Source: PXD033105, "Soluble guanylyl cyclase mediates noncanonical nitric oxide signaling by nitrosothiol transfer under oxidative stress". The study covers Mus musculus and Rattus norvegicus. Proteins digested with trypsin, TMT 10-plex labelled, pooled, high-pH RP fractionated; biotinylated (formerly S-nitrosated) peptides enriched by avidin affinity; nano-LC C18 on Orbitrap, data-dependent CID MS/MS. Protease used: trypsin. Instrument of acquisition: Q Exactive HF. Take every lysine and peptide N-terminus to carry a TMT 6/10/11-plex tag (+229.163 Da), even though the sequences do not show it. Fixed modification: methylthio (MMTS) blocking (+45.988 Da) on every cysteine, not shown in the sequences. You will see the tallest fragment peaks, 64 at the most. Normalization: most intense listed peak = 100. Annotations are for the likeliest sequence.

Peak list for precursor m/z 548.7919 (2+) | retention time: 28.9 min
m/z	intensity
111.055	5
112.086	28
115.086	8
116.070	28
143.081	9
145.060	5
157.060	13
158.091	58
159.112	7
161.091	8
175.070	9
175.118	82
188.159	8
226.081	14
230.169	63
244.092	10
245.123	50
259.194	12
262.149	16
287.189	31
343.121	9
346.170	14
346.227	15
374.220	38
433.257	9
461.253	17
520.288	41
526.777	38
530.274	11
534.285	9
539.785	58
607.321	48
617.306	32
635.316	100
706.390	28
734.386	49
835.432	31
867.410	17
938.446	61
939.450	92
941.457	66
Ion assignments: y1 at 175.118, y2 at 262.149, b1 at 287.189, b2 at 374.220, b3 at 461.253, b5 at 635.316, b6 at 734.386, b7 at 835.432, y1-NH3 at 158.091, y2-NH3 at 245.123, y3-NH3 at 346.170, b4-H2O at 530.274, b5-H2O at 617.306, a1 at 259.194, a2 at 346.227, a3 at 433.257, a5 at 607.321, a6 at 706.390, prec-H2O++ at 539.785, SS-H2O internal at 157.060, SS internal at 175.070, R-NH3 immonium at 112.086, tag ion at 230.169
ID: GSSSSVTSR
How sure: 99%
Alternative assignments: -
Modifications: only the fixed ones
Calculated monoisotopic mass: 1095.5723 Da
Source protein: Desmin (Des, P48675)
Protein's organism: Rattus norvegicus
Precursor neutral mass: 1095.569 Da